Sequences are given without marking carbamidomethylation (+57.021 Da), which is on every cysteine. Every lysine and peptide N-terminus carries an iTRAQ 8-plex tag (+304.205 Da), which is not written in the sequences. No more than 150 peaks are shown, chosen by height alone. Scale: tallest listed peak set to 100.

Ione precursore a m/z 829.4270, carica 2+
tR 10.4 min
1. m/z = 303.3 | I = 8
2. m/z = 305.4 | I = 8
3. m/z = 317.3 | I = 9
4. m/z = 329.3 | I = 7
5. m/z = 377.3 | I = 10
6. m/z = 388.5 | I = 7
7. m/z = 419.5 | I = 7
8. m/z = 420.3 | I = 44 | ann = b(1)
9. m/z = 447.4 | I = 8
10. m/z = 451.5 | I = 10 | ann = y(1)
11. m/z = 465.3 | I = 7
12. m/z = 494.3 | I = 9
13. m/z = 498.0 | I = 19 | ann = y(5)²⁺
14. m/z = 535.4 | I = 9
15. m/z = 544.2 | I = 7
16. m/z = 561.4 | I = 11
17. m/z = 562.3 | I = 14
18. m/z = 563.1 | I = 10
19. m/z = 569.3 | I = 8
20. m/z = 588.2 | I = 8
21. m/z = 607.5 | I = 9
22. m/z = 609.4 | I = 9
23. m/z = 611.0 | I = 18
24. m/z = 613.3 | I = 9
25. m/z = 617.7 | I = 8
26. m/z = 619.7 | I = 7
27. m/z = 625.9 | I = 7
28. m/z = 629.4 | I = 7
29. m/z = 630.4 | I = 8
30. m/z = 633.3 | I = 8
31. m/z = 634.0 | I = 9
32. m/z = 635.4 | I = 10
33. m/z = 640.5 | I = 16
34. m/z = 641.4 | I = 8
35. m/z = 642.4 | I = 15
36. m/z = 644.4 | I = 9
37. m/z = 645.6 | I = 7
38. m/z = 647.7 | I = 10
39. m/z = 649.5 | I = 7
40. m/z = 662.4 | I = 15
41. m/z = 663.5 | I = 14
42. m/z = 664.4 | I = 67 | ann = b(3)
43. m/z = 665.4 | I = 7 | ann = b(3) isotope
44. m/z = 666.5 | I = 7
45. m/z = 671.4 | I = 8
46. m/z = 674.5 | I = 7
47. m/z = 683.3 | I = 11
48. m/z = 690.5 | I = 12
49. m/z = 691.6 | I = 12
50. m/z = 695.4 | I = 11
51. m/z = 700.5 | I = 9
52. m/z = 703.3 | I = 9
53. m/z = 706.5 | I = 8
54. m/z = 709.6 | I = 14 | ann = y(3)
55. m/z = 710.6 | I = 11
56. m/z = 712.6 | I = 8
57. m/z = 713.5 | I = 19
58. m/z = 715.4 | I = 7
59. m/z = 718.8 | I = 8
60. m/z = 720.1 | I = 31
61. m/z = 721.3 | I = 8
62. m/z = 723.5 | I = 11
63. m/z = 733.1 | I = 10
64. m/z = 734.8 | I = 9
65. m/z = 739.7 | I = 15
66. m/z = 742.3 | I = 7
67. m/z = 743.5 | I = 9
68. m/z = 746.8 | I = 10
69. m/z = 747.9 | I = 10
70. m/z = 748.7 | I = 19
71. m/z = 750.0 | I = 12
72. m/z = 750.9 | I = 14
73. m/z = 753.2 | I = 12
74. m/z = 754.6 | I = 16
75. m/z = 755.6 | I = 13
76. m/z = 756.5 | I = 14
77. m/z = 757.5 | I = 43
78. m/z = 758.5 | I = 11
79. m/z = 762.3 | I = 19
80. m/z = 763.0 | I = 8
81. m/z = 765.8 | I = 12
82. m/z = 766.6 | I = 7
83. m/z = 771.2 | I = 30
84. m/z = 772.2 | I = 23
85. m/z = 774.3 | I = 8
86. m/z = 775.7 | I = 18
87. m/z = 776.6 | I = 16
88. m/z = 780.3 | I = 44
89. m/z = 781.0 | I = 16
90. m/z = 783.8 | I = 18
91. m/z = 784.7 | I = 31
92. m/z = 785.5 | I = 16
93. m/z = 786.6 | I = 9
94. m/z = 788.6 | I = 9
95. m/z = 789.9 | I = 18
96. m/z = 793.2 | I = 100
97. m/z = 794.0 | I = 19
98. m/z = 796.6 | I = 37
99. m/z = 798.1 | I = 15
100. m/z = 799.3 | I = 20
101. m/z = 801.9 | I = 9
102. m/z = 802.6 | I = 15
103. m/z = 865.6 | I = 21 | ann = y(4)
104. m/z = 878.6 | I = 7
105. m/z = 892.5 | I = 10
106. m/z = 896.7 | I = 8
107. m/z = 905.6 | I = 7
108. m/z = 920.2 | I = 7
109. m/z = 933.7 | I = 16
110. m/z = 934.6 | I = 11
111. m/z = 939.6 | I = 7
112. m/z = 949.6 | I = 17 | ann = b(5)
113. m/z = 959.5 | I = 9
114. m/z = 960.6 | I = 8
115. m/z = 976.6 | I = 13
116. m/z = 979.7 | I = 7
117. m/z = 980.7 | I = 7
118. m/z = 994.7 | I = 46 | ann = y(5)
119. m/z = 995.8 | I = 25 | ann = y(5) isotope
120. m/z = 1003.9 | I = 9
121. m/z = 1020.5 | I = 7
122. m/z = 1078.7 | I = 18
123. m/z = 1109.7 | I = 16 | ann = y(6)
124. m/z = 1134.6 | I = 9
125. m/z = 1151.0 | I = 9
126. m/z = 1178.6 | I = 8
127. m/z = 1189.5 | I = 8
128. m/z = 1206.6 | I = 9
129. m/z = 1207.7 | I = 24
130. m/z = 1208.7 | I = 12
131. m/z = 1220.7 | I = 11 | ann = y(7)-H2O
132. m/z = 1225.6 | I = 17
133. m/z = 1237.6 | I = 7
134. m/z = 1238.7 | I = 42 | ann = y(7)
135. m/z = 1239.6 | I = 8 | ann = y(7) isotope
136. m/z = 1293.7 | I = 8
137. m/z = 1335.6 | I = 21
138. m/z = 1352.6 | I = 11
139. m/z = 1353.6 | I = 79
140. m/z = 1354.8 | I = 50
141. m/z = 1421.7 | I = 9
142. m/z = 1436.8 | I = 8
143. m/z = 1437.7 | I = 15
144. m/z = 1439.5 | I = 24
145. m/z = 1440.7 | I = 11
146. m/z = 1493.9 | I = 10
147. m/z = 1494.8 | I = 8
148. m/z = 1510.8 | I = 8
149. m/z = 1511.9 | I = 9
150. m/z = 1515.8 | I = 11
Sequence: DEDEREEK
Reliability: confident
Modified residues: only the fixed ones
Elemental formula: C54[13C]14H112N18[15N]2O27
Calculated mass: 1656.8416 Da
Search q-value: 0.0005
Protein match: DNA (cytosine-5)-methyltransferase 1 (Dnmt1, Q9Z330)
Residues: 312-319
Measured neutral mass: 1656.839 Da

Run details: The sample was obtained from Rattus rattus. Sample conditions: material: INS-1E insulinoma cells; strain: INS-1E. Enzyme used for proteolysis: trypsin. Data were collected with CID fragmentation on LTQ Orbitrap Velos. Expect fragment mass errors of up to 0.5 m/z.